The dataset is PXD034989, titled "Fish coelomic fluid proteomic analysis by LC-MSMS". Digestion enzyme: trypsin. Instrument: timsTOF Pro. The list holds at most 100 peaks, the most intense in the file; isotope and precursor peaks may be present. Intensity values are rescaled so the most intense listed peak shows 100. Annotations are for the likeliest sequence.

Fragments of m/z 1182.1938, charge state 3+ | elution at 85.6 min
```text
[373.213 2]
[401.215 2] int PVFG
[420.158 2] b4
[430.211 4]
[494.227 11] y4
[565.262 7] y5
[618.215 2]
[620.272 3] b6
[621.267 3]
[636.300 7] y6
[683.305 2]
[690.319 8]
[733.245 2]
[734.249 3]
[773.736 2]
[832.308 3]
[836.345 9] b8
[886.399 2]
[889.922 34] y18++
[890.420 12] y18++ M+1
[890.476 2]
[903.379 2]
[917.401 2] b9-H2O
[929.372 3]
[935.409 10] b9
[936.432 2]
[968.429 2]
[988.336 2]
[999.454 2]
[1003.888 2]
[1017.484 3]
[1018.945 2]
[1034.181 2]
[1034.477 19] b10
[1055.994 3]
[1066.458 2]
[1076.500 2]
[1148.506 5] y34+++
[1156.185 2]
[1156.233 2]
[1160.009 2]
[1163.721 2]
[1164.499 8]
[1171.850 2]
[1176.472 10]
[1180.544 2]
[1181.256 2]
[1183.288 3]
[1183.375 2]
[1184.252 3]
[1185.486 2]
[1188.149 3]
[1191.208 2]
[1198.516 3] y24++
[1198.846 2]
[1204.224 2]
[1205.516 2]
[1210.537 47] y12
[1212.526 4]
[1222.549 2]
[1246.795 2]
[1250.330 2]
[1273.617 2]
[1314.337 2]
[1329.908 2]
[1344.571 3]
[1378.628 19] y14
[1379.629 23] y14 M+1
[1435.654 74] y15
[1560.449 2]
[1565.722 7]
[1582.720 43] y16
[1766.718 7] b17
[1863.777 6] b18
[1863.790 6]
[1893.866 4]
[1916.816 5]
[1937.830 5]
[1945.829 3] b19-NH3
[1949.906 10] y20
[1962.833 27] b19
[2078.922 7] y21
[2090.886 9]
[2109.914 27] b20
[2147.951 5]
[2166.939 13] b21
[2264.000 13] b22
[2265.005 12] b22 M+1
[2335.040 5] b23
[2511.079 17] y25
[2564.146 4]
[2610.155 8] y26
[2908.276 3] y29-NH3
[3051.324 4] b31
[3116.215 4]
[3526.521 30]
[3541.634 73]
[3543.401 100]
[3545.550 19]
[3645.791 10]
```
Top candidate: TTGC[+57.0215]SLSEVVDMDAEGNPVFGPAPGSDAFAAAM[+15.9949]EK
Match probability: 99%
Modified residues: carbamidomethylation on C4 and oxidation on M33; Monoisotopic mass: 3543.5480 Da; Mass error: +3.3 ppm; Matched intensity: 54%; Protein match: Apolipoprotein Bb, tandem duplicate 1 (APOB, A0A674EIG2); Measured neutral mass: 3543.560 Da; Stretches of unproven order: T2-C4, S5-L6, S7-E8, M12-A14, G16-N17, P24-F29, A32-K35